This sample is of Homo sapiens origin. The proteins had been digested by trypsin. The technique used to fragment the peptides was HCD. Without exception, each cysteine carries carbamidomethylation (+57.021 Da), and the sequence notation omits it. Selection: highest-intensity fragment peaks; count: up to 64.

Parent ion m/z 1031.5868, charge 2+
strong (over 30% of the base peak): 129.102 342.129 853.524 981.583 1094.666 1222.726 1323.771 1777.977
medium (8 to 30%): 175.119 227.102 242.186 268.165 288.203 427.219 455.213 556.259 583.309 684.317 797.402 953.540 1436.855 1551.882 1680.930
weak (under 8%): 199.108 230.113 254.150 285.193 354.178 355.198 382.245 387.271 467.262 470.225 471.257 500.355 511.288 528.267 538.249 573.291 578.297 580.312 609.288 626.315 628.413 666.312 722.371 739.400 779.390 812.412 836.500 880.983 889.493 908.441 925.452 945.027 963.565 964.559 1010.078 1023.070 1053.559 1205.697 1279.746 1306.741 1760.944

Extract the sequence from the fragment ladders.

The precursor at m/z 1031.5868 with charge 2+ has a neutral mass of 2061.159 Da.

Reading from the C-terminal end, the y series starts at water plus a proton (19.018):
y1 175.119: +156.101 = R
y2 288.203: +113.084 = L/I
y3 387.271: +99.068 = V
y4 500.355: +113.084 = L/I
y5 628.413: +128.058 = Q
y7 853.524: +225.111 = tentatively P + Q, order unknown
y8 981.583: +128.059 = Q
y9 1094.666: +113.083 = L/I
y10 1222.726: +128.060 = Q
y11 1323.771: +101.045 = T
y12 1436.855: +113.084 = L/I
y13 1551.882: +115.027 = D
y14 1680.930: +129.048 = E
y15 1777.977: +97.047 = P
Beyond the last y ion, up to the whole peptide (MH+): 284.19 = tentatively K + R, order unknown

b ions: N-terminus first, starting mass one proton (1.007):
b2 285.193: +284.186 = tentatively K + R, order unknown
b3 382.245: +97.052 = P
b4 511.288: +129.043 = E
b5 626.315: +115.027 = D
b6 739.400: +113.085 = L/I

These steps get as far as <gap 284.186>PEDLTQLQ<gap 225.111>QLVLR, leaving the gaps open. L = Leu or Ile.

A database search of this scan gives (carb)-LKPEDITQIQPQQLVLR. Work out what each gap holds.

284.186 Da is (carb)-LK, whose residues add up to 284.185.
225.111 Da is PQ, whose residues add up to 225.111.
Its calculated mass is 2061.158 Da, and the precursor gives 2061.159.

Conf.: almost certain, 99%
Marked peaks: a(1) at 129.102; y(1) at 175.119; int(PE-CO) at 199.108; int(PE) at 227.102; int(TQ) at 230.113; b(2)-NH3 at 268.165; b(2) at 285.193; y(2) at 288.203; int(PED) at 342.129; int(QPQ) at 354.178; int(KPE) at 355.198; b(3) at 382.245; y(3) at 387.271; int(PEDI) at 455.213; int(QIQP) at 467.262; int(KPED) at 470.225; int(TQIQ) at 471.257; y(4) at 500.355; b(4) at 511.288; int(PEDIT) at 556.259; b(5)-NH3 at 609.288; b(5) at 626.315; y(5) at 628.413; int(PEDITQ) at 684.317; b(6)-NH3 at 722.371; b(6) at 739.400; y(7)-NH3 at 836.500; y(7) at 853.524; y(15)-NH3²⁺ at 880.983; y(15)²⁺ at 889.493; y(16)-NH3²⁺ at 945.027; y(16)²⁺ at 953.540; y(8)-NH3 at 964.559; y(8) at 981.583; parent-NH3²⁺ at 1023.070; y(9) at 1094.666; y(10)-NH3 at 1205.697; y(10) at 1222.726; y(11)-NH3 at 1306.741; y(11) at 1323.771; y(12) at 1436.855; y(13) at 1551.882; y(14) at 1680.930; y(15)-NH3 at 1760.944; y(15) at 1777.977